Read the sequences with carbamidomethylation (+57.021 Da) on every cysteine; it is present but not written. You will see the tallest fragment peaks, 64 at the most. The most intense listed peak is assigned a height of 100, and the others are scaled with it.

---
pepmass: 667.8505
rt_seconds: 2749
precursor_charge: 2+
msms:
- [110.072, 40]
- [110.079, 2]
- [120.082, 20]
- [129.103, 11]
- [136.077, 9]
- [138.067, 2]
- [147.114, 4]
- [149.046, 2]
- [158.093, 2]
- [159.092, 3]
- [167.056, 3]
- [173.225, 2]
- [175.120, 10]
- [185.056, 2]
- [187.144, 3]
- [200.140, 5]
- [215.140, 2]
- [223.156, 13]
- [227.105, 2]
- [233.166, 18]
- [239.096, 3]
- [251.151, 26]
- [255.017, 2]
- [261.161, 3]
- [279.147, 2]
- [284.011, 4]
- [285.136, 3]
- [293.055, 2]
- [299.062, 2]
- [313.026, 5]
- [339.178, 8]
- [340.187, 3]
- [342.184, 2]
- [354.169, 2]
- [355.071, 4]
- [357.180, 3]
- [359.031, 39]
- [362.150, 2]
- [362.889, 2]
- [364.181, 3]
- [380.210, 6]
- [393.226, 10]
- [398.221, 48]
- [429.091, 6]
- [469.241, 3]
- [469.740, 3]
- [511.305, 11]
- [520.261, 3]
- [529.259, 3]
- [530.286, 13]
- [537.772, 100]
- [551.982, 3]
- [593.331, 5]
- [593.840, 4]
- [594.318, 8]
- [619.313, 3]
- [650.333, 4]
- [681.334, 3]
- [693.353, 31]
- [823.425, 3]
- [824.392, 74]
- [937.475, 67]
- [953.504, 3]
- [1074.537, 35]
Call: FIHLMYHFAR - firm
Modifications: none; Chemical formula: C65H91N17O12S; Precursor error: +8.3 ppm; Bond coverage: 8 of 9; From protein: HAUS augmin-like complex subunit 6 (HAUS6, Q7Z4H7); Location: 124-133; Order not fixed by the main ion series: F8-A9
Assignments: 537.772 = y8++, 824.392 = y6, 937.475 = y7, 398.221 = b3, 110.072 = immonium H, 1074.537 = y8, 693.353 = y5, 251.151 = int(IH), 120.082 = immonium F, 233.166 = a2, 530.286 = y4, 223.156 = int(IH-CO), 511.305 = b4, 393.226 = y3, 175.120 = y1, 136.077 = immonium Y, 594.318 = y9++, 380.210 = b3-H2O, 469.740 = y7++ 13C, 469.241 = y7++, 261.161 = b2, 285.136 = int(HF), 529.259 = y8-NH3++, 158.093 = y1-NH3

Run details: Organism of origin: Homo sapiens. Digestion protease: trypsin. Precursor fragmentation: HCD.